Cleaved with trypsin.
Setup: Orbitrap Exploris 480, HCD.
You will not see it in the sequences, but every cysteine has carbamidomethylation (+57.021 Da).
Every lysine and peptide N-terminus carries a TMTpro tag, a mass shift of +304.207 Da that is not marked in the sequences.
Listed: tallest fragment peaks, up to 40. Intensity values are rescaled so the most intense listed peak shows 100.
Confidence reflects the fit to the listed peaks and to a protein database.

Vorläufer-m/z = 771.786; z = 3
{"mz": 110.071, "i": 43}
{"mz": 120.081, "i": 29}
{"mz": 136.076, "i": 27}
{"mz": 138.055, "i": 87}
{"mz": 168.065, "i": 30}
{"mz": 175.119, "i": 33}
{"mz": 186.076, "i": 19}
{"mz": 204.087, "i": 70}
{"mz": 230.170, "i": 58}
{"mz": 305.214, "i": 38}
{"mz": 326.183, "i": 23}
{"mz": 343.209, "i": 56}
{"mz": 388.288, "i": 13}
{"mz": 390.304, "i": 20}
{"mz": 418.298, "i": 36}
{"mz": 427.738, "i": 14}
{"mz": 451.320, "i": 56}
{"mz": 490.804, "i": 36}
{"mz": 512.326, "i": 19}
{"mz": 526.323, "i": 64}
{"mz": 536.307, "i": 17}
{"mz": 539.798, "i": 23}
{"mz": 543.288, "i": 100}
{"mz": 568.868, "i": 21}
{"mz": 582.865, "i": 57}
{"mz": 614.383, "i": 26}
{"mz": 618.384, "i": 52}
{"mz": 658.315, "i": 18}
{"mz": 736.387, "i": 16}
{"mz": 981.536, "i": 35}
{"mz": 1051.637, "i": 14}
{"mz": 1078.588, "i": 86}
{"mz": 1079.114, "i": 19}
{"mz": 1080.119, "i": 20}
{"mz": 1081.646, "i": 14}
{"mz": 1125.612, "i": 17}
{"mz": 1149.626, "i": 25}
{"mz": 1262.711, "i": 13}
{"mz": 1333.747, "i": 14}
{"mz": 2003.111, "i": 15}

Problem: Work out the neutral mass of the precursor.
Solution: Evaluating 3 × (m/z − 1.00728) gives 2312.336 Da.

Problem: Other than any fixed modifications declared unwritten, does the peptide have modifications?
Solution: No, nothing to report.

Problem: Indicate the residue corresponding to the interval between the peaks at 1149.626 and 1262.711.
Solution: Difference 113.085, in line with leucine or isoleucine (L/I) (residue mass 113.084).

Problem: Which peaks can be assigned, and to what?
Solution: y(1) = 175.119; y(3) = 343.209; y(5) = 543.288; y(6) = 658.315; y(9) = 981.536; y(10) = 1078.588; y(10) 2+ = 539.798; y(11) = 1149.626; y(12) = 1262.711; y(13) = 1333.747; b(3) 2+ = 490.804; b(4) = 1051.637; b(4) 2+ = 526.323; b(5) 2+ = 582.865; b(6) 2+ = 618.384; y(3)-NH3 = 326.183; int PPLLD = 536.307; whole tag = 305.214

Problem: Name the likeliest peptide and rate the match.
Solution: KNEALAPPLLDAEPAR
Certainty: 99%
Next best: none

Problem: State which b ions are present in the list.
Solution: b3, b4, b5 and b6.

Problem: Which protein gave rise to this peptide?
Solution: Alpha-1,6-mannosyl-glycoprotein 2-beta-N-acetylglucosaminyltransferase (MGAT2, Q10469), residues 33 to 48.

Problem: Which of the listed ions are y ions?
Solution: y1, y3, y5, y6, y9, y10, y11, y12 and y13.